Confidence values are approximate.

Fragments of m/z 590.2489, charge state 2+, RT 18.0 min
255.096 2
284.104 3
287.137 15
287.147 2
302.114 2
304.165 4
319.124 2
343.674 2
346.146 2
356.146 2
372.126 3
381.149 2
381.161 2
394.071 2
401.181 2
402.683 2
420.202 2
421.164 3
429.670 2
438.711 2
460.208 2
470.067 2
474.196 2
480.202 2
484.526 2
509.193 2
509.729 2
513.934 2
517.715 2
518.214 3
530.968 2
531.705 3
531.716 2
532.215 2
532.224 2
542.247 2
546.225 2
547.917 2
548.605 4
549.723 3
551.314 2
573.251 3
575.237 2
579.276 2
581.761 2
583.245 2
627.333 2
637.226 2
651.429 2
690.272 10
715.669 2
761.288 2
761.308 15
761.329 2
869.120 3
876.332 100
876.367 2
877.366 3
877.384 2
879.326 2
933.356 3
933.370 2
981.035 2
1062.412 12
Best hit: DERSSDADWV
ID confidence: secure
Mods: none | Explained intensity: 55% | Bonds covered: 6 of 9
Explained peaks: 304.165: y2, 401.181: b3, 575.237: b5, 690.272: b6, 761.308: b7, 381.161: b7++, 876.332: b8, 1062.412: b9, 531.705: b9++, 429.670: b8-H2O++, 302.114: internal DW

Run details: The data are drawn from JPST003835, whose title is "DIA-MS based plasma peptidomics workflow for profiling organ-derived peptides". Sample from Mus musculus. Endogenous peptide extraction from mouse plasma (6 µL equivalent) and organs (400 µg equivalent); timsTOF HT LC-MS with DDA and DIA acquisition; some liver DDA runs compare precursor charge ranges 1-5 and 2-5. Sample details: material: plasma; extract: endogenous peptide extract. No protease was used to prepare these peptides. The instrument was timsTOF HT.